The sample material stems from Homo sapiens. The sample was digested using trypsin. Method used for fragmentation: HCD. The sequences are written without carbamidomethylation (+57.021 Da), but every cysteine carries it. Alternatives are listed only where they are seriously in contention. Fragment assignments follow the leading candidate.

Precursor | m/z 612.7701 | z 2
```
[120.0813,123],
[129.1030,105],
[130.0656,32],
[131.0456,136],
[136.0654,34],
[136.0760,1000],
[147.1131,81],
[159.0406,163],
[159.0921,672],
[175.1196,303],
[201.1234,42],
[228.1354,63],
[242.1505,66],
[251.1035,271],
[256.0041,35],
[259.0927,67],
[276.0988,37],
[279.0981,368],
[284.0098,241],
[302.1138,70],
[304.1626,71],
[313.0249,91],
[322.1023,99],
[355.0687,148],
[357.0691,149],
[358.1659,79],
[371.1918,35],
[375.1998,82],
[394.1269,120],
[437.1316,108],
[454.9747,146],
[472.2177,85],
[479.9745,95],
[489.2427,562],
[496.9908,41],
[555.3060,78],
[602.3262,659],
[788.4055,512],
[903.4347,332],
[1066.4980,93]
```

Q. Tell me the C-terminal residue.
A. R = arginine.

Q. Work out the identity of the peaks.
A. 131.0456: a1 | 136.0760: Imm-Y | 159.0406: b1 | 159.0921: Imm-W | 175.1196: y1 | 228.1354: internal-IN | 251.1035: internal-YD-CO | 279.0981: internal-YD | 302.1138: internal-DW | 304.1626: y2 | 322.1023: b2 | 375.1998: y3 | 437.1316: b3 | 472.2177: y4-NH3 | 489.2427: y4 | 602.3262: y5 | 788.4055: y6 | 903.4347: y7 | 1066.4980: y8

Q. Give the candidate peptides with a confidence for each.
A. [Carbamyl]-DYDWINAER (0.99)

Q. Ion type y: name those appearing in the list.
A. y1, y2, y3, y4, y5, y6, y7 and y8.

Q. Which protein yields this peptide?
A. Structural maintenance of chromosomes protein 2 (SMC2, O95347), residues 937 to 945.

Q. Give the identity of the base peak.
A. That's Imm-Y at m/z 136.0760, in other words the immonium ion of tyrosine.